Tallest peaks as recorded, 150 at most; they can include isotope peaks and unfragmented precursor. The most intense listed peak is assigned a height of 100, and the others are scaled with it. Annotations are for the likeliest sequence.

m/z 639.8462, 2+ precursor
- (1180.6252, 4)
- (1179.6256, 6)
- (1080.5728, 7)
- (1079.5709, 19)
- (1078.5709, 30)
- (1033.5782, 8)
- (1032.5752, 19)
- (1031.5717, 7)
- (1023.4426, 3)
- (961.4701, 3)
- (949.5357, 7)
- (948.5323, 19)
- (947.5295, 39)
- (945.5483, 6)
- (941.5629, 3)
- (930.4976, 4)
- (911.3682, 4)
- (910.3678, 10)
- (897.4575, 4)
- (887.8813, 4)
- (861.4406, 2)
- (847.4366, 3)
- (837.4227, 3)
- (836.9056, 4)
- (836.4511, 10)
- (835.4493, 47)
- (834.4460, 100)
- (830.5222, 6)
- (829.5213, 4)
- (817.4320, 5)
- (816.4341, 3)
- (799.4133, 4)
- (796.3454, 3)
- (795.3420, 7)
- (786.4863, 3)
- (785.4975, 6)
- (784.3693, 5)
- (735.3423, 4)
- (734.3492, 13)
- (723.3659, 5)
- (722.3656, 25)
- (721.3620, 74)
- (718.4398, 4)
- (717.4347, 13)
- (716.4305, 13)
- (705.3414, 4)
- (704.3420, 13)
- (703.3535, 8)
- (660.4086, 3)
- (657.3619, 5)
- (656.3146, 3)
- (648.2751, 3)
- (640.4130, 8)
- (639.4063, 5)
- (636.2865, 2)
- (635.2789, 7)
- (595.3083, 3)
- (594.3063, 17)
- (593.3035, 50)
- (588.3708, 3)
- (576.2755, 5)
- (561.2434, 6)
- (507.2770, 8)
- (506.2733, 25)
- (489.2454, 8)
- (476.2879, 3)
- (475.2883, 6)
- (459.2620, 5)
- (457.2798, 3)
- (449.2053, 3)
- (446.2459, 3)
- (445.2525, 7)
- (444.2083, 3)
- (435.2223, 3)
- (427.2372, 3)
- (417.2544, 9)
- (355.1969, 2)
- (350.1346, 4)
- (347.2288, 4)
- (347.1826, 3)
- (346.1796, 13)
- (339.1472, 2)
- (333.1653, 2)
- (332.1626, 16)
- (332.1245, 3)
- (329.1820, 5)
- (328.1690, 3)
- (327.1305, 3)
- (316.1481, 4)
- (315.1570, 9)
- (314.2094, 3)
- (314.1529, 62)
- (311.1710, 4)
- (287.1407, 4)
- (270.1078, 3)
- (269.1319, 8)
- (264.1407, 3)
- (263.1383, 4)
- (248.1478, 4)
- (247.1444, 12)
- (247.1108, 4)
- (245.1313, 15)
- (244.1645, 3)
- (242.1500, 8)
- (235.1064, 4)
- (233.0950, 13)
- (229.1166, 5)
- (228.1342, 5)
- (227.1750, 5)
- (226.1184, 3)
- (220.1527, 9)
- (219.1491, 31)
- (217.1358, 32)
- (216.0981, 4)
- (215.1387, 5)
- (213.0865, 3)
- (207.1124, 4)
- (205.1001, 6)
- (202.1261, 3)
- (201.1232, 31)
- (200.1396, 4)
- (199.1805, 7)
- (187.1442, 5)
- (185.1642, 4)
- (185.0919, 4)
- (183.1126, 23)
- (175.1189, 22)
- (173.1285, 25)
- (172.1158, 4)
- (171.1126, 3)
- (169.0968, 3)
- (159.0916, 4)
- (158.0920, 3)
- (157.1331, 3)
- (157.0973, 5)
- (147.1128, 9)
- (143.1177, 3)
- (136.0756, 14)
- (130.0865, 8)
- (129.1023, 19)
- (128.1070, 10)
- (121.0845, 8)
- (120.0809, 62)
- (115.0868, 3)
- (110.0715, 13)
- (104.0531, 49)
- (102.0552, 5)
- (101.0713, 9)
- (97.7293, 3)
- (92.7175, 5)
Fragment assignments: 101.0713 -> imm(Q), 104.0531 -> imm(M), 120.0809 -> imm(F), 121.0845 -> imm(F) iso1, 157.0973 -> int SP-CO, 158.0920 -> y(1)-NH3, 173.1285 -> a(2), 175.1189 -> y(1), 183.1126 -> b(2)-H2O, 185.0919 -> int SP, 199.1805 -> int IL-CO, 201.1232 -> b(2), 202.1261 -> b(2) iso1, 205.1001 -> int TM-CO, 207.1124 -> int SF-CO, 216.0981 -> int QS, 217.1358 -> int MI-CO, 227.1750 -> int IL, 233.0950 -> int TM, 235.1064 -> int SF, 242.1500 -> int LQ, 245.1313 -> int MI, 311.1710 -> int LQS-H2O, 314.1529 -> b(3)-H2O, 315.1570 -> b(3)-H2O iso1, 328.1690 -> int TMI-H2O, 329.1820 -> int LQS, 332.1626 -> b(3), 333.1653 -> b(3) iso1, 346.1796 -> int TMI, 347.1826 -> int TMI iso1, 417.2544 -> a(4), 427.2372 -> b(4)-H2O, 445.2525 -> b(4), 459.2620 -> int TMIL, 489.2454 -> y(4)-NH3, 506.2733 -> y(4), 507.2770 -> y(4) iso1, 576.2755 -> y(5)-NH3, 593.3035 -> y(5), 594.3063 -> y(5) iso1, 595.3083 -> y(5) iso2, 703.3535 -> y(6)-H2O, 704.3420 -> y(6)-NH3, 705.3414 -> y(6)-NH3 iso1, 721.3620 -> y(6), 722.3656 -> y(6) iso1, 723.3659 -> y(6) iso2, 816.4341 -> y(7)-H2O, 834.4460 -> y(7), 835.4493 -> y(7) iso1, 836.4511 -> y(7) iso2, 930.4976 -> y(8)-NH3, 947.5295 -> y(8), 948.5323 -> y(8) iso1, 949.5357 -> y(8) iso2, 1078.5709 -> y(9), 1079.5709 -> y(9) iso1, 1080.5728 -> y(9) iso2, 1179.6256 -> y(10), 1180.6252 -> y(10) iso1
Sequences that fit:
  VTMILQSPSFR, almost certain
Modified residues: none
Molecular formula: C57H95N15O16S
Calculated monoisotopic mass: 1277.6802 Da
Precursor mass error: -1.8 ppm
Intensity explained: 67%
Bonds covered: 8 of 10
Organism: Mus musculus
Measured neutral mass: 1277.678 Da
Order not fixed by the main ion series: P8-F10

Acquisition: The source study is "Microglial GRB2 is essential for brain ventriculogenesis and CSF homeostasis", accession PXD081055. The biological material was derived from Mus musculus. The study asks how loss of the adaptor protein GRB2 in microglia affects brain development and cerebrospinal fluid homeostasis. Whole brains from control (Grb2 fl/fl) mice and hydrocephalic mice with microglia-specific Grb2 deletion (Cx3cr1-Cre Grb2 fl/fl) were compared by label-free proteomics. enzyme=trypsin. Spectra were acquired by HCD fragmentation; the instrument was Q Exactive Plus.